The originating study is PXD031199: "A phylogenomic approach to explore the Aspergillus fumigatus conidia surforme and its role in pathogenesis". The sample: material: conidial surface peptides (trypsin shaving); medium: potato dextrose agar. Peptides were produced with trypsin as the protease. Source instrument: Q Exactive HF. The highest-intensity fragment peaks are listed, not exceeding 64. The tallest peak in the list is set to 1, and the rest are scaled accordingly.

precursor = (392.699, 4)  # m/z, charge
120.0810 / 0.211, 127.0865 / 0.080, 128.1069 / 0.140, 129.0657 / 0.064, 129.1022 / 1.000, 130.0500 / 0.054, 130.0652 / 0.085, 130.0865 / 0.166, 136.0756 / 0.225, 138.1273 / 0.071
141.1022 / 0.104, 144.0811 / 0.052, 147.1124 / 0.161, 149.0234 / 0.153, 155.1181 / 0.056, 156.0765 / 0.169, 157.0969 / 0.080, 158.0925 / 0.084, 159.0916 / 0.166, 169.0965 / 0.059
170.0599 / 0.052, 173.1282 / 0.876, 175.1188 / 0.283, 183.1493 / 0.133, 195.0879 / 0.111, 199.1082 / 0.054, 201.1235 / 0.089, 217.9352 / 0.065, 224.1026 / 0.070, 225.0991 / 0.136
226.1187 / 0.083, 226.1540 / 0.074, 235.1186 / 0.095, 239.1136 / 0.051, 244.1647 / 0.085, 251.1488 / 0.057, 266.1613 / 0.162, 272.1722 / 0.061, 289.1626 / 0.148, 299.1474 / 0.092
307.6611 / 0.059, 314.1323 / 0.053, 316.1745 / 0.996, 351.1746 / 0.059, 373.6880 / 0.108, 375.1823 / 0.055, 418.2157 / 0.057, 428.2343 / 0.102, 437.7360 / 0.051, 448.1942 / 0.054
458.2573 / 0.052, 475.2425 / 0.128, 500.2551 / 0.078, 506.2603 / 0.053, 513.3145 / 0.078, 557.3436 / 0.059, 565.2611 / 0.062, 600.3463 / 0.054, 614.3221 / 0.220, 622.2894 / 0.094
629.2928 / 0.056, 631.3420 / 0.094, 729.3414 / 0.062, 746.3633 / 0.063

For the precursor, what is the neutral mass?
1566.767 Da, which is the difference m/z − 1.00728 multiplied by 4.

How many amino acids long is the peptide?
Its length is 14 residues.

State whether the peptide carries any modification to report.
The answer is no.

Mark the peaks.
158.0925 -> y1-NH3, 159.0916 -> Imm-W, 173.1282 -> a2, 175.1188 -> y1, 201.1235 -> b2, 225.0991 -> int(SH), 266.1613 -> int(HK), 289.1626 -> y3, 307.6611 -> y5-NH3²⁺, 316.1745 -> y5²⁺, 373.6880 -> y6²⁺, 418.2157 -> y11³⁺, 428.2343 -> y4-NH3, 437.7360 -> y7²⁺, 506.2603 -> y8²⁺, 631.3420 -> y5, 729.3414 -> y6-NH3, 746.3633 -> y6

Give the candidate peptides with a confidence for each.
TVDGPSHKDWRGGR
Estimated probability: 99%
Not ruled out: none

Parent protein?
Glyceraldehyde-3-phosphate dehydrogenase (AnigIFM63604_009208, A0A9W6EET6, Aspergillus niger), residues 186 to 199.